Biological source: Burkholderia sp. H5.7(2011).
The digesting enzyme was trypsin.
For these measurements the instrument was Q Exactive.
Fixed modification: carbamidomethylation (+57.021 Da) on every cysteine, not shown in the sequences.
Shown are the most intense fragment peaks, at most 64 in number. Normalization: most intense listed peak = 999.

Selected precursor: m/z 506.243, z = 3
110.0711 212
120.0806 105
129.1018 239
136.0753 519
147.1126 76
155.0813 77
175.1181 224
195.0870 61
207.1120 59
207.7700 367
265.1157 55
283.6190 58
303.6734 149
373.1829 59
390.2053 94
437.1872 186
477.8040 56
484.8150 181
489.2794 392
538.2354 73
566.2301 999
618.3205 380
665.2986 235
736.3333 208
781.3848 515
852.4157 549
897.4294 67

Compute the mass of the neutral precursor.
The calculation (m/z − 1.00728) × 3 returns 1515.707 Da.

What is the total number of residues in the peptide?
14 residues in total.

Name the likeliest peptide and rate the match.
HGGANEVAYEVQSR
Certainty: 99%

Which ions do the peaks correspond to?
y1	175.1181
y3	390.2053
y4	489.2794
y5	618.3205
y6	781.3848
y7	852.4157
b2	195.0870
b5	437.1872
b6	566.2301
b6^2+	283.6190
b7	665.2986
b8	736.3333
y3-NH3	373.1829
a6	538.2354
Imm-H	110.0711
Imm-Y	136.0753